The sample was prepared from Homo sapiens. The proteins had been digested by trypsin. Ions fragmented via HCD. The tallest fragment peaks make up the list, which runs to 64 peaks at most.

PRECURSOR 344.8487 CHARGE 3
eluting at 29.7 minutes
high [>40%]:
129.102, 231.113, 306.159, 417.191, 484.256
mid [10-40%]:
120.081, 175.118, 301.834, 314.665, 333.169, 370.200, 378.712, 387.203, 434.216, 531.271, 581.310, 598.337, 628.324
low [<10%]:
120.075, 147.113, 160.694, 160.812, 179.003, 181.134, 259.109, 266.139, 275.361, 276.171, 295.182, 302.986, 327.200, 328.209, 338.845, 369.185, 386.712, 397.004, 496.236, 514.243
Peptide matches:
1. EFKPPQMR (secure, 99%)
Modifications: none; Calculated mass: 1031.5222 Da; Mass error: +2.0 ppm; Backbone bonds with an ion: 7 of 7; Source protein: Uncharacterized protein C10orf67, mitochondrial (C10orf67, Q8IYJ2); Protein's organism: Homo sapiens; Stretches of unproven order: none
Explained peaks:
484.26 → b4-H2O+
306.16 → y2+
417.19 → y3-NH3+
434.22 → y3+
378.71 → y6++
370.20 → y6-NH3++
531.27 → y4+
314.67 → y5++
387.20 → b3-H2O+
120.08 → F immonium
581.31 → b5-H2O+
628.32 → y5+
301.83 → y7+++
175.12 → y1+
514.24 → y4-NH3+
338.85 → precursor-H2O+++
266.14 → y4++
259.11 → b2-H2O+
276.17 → FK internal